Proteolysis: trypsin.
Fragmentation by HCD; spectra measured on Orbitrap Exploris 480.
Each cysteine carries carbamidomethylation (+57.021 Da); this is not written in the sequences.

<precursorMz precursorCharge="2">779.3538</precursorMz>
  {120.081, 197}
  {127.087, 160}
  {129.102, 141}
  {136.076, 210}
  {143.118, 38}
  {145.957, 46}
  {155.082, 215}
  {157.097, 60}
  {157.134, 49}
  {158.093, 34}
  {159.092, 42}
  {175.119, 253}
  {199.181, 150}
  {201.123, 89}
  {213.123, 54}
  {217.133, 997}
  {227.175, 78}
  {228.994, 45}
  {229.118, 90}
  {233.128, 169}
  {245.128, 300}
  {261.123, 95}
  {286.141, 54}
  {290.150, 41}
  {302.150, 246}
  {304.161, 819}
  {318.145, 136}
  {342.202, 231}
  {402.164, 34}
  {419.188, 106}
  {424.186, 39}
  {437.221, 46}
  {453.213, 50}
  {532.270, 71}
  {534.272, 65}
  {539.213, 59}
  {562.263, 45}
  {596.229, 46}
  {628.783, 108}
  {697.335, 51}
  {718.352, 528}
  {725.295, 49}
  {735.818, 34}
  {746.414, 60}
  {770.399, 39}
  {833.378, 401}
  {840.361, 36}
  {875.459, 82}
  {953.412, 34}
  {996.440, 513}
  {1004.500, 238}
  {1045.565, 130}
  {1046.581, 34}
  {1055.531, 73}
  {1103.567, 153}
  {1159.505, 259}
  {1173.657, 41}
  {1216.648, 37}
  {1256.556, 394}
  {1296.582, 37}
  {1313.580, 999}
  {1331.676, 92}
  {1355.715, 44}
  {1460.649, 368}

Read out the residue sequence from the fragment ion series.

Precursor m/z 779.3538, charge 2+, neutral mass 1556.693 Da.

From a start of water plus a proton (19.018), the y ions read from the C-terminal end:
y1 175.119: +156.101 = R
y2 304.161: +129.042 = E
y3 419.188: +115.027 = D
y4 532.270: +113.082 = L/I
y5 718.352: +186.082 = W
y6 833.378: +115.026 = D
y7 996.440: +163.062 = Y
y8 1159.505: +163.065 = Y
y9 1256.556: +97.051 = P
y10 1313.580: +57.024 = G
y11 1460.649: +147.069 = F
Intact peptide (MH+) less the final y ion: 97.05 = P

b series from the N-terminal end, starting value H+ (1.007):
b2 245.128: +244.121 = a gap, perhaps F + P, or L/I + M
b3 302.150: +57.022 = G
b5 562.263: +260.113 = a gap, perhaps L/I + M(+15.99), or P + Y
b7 840.361: +278.098 = a gap, perhaps D + Y, or F + M

Sequence matched: PFGPYYDWIDER (theoretical mass 1556.694 Da). The masses do not tell L from I, so that choice is not read from the ladders.

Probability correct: 0.99
Peak assignments: immonium F = 120.081, int. GP-CO = 127.087, immonium Y = 136.076, int. GP = 155.082, y(1)-NH3 = 158.093, immonium W = 159.092, y(1) = 175.119, int. ID-CO = 201.123, a(2) = 217.133, int. ID = 229.118, int. PY-CO = 233.128, b(2) = 245.128, int. PY = 261.123, b(3) = 302.150, y(2) = 304.161, int. GPY = 318.145, y(3)-NH3 = 402.164, y(3) = 419.188, int. PYY = 424.186, y(4) = 532.270, a(5) = 534.272, int. PYYD = 539.213, b(5) = 562.263, y(9)^2+ = 628.783, y(5) = 718.352, int. PYYDW = 725.295, y(6) = 833.378, b(7) = 840.361, y(7) = 996.440, y(8) = 1159.505, y(9) = 1256.556, y(10) = 1313.580, y(11) = 1460.649